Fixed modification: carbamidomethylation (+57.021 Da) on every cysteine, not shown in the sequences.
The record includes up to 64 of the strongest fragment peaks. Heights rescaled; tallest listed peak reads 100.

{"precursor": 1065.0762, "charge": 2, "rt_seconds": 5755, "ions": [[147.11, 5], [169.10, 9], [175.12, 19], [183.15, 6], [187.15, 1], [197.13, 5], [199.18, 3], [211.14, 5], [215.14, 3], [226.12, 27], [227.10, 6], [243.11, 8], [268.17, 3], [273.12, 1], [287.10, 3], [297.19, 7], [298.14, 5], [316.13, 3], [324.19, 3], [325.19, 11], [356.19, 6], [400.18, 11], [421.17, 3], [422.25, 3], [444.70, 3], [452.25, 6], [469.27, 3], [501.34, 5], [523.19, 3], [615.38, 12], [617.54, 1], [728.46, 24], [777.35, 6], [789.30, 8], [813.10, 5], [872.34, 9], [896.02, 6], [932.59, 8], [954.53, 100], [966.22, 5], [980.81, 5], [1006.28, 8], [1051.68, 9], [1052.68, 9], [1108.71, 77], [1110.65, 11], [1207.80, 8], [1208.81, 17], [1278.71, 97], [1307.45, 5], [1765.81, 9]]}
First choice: IGNDCSQFVGPLLLNQLLK
Estimated probability: 0.90
Monoisotopic mass: 2128.1351 Da; Cleavages seen: 8 of 18; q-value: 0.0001; Measured neutral mass: 2128.138 Da
Labelled peaks: 147.11 = y1, 268.17 = int(GPL), 287.10 = int(GND), 356.19 = int(LNQ), 400.18 = b4, 469.27 = int(LLNQ), 501.34 = y4, 523.19 = int(CSQF), 615.38 = y5, 728.46 = y6, 1051.68 = y9, 1052.68 = y9 M+1, 1108.71 = y10, 1207.80 = y11

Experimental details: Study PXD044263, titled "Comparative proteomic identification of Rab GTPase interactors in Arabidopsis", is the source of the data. The sample comes from Arabidopsis thaliana. Sample conditions: strain: Col-0; material: roots; treatment: naphthyl acetic acid; dose: 5 µM; time: 3 days after treatment (17 days growth); medium: 0.3x Murashige and Skoog, 1% sucrose, liquid; extract: anti-GFP co-immunoprecipitation of crosslinked microsomes. Protein digestion was performed with trypsin. The mass spectrometer used for acquisition was Q Exactive.